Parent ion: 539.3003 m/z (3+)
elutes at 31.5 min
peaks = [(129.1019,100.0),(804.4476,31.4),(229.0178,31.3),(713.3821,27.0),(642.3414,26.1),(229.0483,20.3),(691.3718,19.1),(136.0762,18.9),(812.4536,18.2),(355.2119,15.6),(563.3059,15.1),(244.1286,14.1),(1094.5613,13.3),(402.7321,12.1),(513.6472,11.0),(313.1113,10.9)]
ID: KVDEAVAVLQAHHAK
How sure: 0.90
Modifications: none; Calculated monoisotopic mass: 1614.8842 Da; Mass error: -3.2 ppm; Intensity explained: 69%; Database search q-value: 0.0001; Precursor neutral mass: 1614.879 Da
Peak labels:
355.2119 y3
563.3059 y5
691.3718 y6
804.4476 y7
402.7321 y7 2+
642.3414 b6
713.3821 b7
812.4536 b8
129.1019 y1-H2O

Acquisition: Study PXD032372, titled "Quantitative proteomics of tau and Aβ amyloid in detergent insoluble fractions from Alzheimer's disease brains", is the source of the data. Source organism: Homo sapiens. Experimental condition: material: frontal cortex; clinical group: Alzheimer's disease. Protease for the digest: Lys-N. Tandem mass spectra were obtained on Orbitrap Eclipse by means of HCD fragmentation.